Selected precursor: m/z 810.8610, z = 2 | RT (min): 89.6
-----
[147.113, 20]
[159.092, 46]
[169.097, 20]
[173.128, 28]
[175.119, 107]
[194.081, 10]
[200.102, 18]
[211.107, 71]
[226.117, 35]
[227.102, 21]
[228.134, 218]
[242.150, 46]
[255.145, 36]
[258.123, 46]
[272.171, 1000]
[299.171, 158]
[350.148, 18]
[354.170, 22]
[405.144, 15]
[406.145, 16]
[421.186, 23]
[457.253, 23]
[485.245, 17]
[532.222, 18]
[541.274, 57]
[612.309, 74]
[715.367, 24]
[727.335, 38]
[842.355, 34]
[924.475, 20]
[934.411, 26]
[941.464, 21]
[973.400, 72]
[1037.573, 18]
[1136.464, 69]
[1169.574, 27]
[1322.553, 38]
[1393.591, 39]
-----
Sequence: VQAWYMDDAPGDPR
Confidence: confident
Elemental formula: C71H101N19O23S; Intensity explained: 87%; Backbone bonds with an ion: 10 of 13; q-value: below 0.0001; Taxon: Homo sapiens; Residues the ladder does not order: V1-Q2, P10-D12
Ions assigned:
-----
[147.113, 20] [unknown]
[159.092, 46] [Imm-W]
[169.097, 20] [internal-AP]
[173.128, 28] [unknown]
[175.119, 107] [y(1)]
[194.081, 10] [unknown]
[200.102, 18] [internal-QA]
[211.107, 71] [b(2)-NH3]
[226.117, 35] [internal-APG]
[227.102, 21] [unknown]
[228.134, 218] [b(2)]
[242.150, 46] [unknown]
[255.145, 36] [y(2)-NH3]
[258.123, 46] [internal-AW]
[272.171, 1000] [y(2)]
[299.171, 158] [b(3)]
[350.148, 18] [internal-WY]
[354.170, 22] [unknown]
[405.144, 15] [unknown]
[406.145, 16] [unknown]
[421.186, 23] [internal-AWY]
[457.253, 23] [a(4)]
[485.245, 17] [b(4)]
[532.222, 18] [unknown]
[541.274, 57] [y(5)]
[612.309, 74] [y(6)]
[715.367, 24] [unknown]
[727.335, 38] [y(7)]
[842.355, 34] [y(8)]
[924.475, 20] [unknown]
[934.411, 26] [unknown]
[941.464, 21] [unknown]
[973.400, 72] [y(9)]
[1037.573, 18] [unknown]
[1136.464, 69] [y(10)]
[1169.574, 27] [unknown]
[1322.553, 38] [y(11)]
[1393.591, 39] [y(12)]
-----

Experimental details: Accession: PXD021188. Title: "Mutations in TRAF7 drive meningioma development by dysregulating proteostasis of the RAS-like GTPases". The specimen is from Homo sapiens. Sample details: material: primary meningeal cells; extract: tryptic digest, total proteome. The proteins underwent trypsin digestion. For these measurements the instrument was Q Exactive HF.